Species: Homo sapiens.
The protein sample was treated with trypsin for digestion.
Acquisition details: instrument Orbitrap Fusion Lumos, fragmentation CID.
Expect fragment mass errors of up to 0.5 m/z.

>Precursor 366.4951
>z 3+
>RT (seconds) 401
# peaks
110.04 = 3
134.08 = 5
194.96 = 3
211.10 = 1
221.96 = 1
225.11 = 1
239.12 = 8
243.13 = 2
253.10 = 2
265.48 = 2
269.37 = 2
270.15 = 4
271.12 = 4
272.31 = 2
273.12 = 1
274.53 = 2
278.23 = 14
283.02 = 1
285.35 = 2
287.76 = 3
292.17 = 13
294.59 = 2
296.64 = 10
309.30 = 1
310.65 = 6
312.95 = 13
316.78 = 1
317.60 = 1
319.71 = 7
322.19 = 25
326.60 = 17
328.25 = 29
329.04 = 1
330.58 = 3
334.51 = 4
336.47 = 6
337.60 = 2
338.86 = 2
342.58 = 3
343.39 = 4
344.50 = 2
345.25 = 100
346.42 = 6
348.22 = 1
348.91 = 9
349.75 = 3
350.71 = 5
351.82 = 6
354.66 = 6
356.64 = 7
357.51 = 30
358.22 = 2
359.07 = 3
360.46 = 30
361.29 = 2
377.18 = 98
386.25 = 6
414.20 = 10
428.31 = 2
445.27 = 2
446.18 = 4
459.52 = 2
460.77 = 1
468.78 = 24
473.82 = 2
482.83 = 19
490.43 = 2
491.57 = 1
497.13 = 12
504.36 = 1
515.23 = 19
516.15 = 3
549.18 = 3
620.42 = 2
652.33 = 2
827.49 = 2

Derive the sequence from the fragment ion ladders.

At charge 3+, a precursor m/z of 366.4951 gives a neutral mass of 1096.463 Da.

y ladder, read from the C-terminal end, beginning with water plus a proton (19.018):
y1 134.08: +115.06 = D
y3 386.25: +252.17 = a gap that could be D + H
y4 515.23: +128.98 = E
From the final y ion to the whole peptide (MH+): 582.24 = a gap (residues unknown)

Starting from a proton (1.007), the b series reads from the N-terminus:
b1 345.25: +344.24 = D with the terminal +229.16
b2 446.18: +100.93 = T
b 827.49: +381.31 = a gap (residues unknown)
Subtracting water and the last b ion from MH+: 251.97 = a gap that could be D + H

Joining the ladders at b 446.18 and y 515.23: 137.07 = H
Joining the ladders at b 827.49 and y 386.25: 115.26 = D
Joining the ladders at b 827.49 and y 134.08: 136.91 = H

We match the spectrum to (tmt)-DTHEDHD, calculated mass 1096.462 Da.

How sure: 99%
Matched peaks:
110.04 immonium H
134.08 y1
253.10 y2-H2O
292.17 b3^2+
322.19 b6^3+
326.60 y5^2+
345.25 b1
360.46 precursor-H2O^3+
377.18 y6^2+
386.25 y3
414.20 b5^2+
446.18 b2
482.83 b6^2+
497.13 y4-H2O
515.23 y4
516.15 y4 iso1
827.49 b5